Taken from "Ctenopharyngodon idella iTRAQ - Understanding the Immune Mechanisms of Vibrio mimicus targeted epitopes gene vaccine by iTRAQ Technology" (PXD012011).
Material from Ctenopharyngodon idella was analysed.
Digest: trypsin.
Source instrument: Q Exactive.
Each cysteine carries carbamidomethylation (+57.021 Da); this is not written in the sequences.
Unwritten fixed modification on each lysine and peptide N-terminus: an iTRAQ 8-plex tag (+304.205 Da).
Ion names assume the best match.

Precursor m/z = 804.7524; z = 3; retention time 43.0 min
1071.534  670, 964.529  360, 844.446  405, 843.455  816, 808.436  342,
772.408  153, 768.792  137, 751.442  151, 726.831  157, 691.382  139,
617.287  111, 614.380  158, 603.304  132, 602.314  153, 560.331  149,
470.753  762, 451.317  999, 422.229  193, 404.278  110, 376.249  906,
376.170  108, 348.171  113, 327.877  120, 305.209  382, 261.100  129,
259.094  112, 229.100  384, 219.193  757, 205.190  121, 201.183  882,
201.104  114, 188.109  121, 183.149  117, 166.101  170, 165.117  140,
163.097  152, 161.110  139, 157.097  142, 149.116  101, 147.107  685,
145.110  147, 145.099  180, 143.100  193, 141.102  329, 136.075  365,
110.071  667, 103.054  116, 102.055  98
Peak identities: 451.317 [y1 +K], 808.436 [y4 +NQD], 964.529 [y6 +GV], 376.249 [b1 +A], 560.331 [b3 +PS], 772.408 [b5 +PD], 843.455 [b6 +A], 1071.534 [b8 +PM], 305.209 [whole tag]
Peptide call: APSPDAPMFVMGVNQDK [almost certain]
PTMs: only the fixed ones
Elemental formula: C92[13C]14H170N26[15N]2O31S2
Error: -3.5 ppm
Cleavages seen: 8 of 16
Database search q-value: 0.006
From protein: glyceraldehyde-3-phosphate dehydrogenase (phosphorylating) (GAPDH, F8QMS9)
Observed mass: 2411.235 Da
Specificity: one end was not made by the enzyme